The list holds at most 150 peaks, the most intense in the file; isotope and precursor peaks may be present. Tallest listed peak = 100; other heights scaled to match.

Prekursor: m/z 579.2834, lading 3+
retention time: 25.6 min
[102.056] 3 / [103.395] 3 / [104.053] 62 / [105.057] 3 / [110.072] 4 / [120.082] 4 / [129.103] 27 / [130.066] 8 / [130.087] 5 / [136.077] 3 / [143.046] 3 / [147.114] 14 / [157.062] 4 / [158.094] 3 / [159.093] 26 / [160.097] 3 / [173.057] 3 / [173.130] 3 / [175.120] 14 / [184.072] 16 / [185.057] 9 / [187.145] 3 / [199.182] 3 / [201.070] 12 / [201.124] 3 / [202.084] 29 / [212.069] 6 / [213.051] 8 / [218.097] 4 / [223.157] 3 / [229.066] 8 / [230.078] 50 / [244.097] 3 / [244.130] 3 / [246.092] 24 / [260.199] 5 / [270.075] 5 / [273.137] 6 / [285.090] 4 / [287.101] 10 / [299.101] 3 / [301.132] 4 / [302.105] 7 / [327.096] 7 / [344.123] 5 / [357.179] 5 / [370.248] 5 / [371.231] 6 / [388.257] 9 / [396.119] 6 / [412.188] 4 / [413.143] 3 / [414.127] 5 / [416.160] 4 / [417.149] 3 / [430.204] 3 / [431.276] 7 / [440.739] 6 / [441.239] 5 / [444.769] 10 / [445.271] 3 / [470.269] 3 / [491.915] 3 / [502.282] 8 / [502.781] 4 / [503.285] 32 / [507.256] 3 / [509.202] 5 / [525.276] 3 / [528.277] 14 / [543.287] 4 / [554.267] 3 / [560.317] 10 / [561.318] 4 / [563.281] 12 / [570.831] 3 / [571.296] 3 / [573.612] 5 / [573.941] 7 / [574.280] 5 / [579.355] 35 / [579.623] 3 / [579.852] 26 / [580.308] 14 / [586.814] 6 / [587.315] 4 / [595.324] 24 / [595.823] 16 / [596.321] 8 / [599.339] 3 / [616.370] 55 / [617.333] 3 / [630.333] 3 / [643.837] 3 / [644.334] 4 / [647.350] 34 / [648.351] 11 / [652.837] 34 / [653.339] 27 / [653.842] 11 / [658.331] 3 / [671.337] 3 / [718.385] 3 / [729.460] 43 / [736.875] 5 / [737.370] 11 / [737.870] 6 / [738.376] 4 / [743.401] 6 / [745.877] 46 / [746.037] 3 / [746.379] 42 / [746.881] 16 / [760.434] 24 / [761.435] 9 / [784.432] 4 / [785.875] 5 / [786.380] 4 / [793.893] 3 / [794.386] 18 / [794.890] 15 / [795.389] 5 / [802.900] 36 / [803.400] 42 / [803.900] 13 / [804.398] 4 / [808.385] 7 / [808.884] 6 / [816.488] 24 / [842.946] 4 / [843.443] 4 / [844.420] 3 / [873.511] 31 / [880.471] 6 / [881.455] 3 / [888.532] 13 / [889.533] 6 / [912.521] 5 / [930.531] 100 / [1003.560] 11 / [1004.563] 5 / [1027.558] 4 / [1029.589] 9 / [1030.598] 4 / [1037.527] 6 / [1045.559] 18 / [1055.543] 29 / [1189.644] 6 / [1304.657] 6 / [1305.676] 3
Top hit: MNWDWDKLSEQKR - confident, 99%
PTMs: none; Chemical formula: C76H114N22O23S; Monoisotopic mass: 1734.8148 Da; Explained intensity: 45%; Bonds covered: 11 of 12; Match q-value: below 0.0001; Measured neutral mass: 1734.828 Da
Assignments: imm. M (104.053) | y(11) 2+ (745.877) | y(11) 2+ 13C (746.379) | y(12) 2+ 13C (803.400) | y(12) 2+ (802.900) | y(10) 2+ (652.837) | y(5) (647.350) | y(10) 2+ 13C (653.339) | imm. W (159.093) | y(9) 2+ (595.324) | y(6) (760.434) | b(2) (246.092) | y(12)-NH3 2+ (794.386) | y(11) 2+ 13C2 (746.881) | y(9) 2+ 13C (595.823) | y(12)-NH3 2+ 13C (794.890) | y(1) (175.120) | y(12) 2+ 13C2 (803.900) | y(7) (888.532) | y(11)-NH3 2+ (737.370) | y(5) 13C (648.351) | y(8) (1003.560) | y(10) 2+ 13C2 (653.842) | y(7) 2+ (444.769) | y(4) (560.317) | y(6) 13C (761.435) | b(2)-NH3 (229.066) | y(8) 2+ (502.282) | y(9) 2+ 13C2 (596.321) | y(3) (431.276) | precursor-NH3 3+ 13C (573.941) | y(10) (1304.657) | y(11)-NH3 2+ 13C (737.870) | y(7) 13C (889.533) | y(9)-NH3 2+ (586.814) | y(9) (1189.644) | precursor-NH3 3+ (573.612) | y(8) 13C (1004.563) | precursor-NH3 3+ 13C2 (574.280) | y(11)-H2O 2+ (736.875) | y(12)-NH3 2+ 13C2 (795.389) | y(10)-H2O 2+ 13C (644.334) | internal NWD (416.160) | a(2) (218.097) | y(4)-NH3 (543.287) | y(4) 13C (561.318) | y(11)-NH3 2+ 13C2 (738.376) | y(9)-NH3 2+ 13C (587.315) | y(12) 2+ 13C3 (804.398) | y(8) 2+ 13C (502.781) | y(7) 2+ 13C (445.271) | y(10)-H2O 2+ (643.837) | imm. W 13C (160.097) | imm. E (102.056) | y(12)-H2O 2+ (793.893) | imm. M 13C (105.057) | y(1)-NH3 (158.094)

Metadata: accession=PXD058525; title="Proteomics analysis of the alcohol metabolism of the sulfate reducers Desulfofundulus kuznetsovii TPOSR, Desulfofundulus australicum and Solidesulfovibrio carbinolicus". Experimental condition: material: cells; genotype: wild type; treatment: electron donor: ethanol; dose: 20 mM; medium: sulfate basal medium with cobalt and vitamin B12; time: mid-exponential phase. Digestion of the proteins employed trypsin. Run on Orbitrap Exploris 480, fragmented with HCD.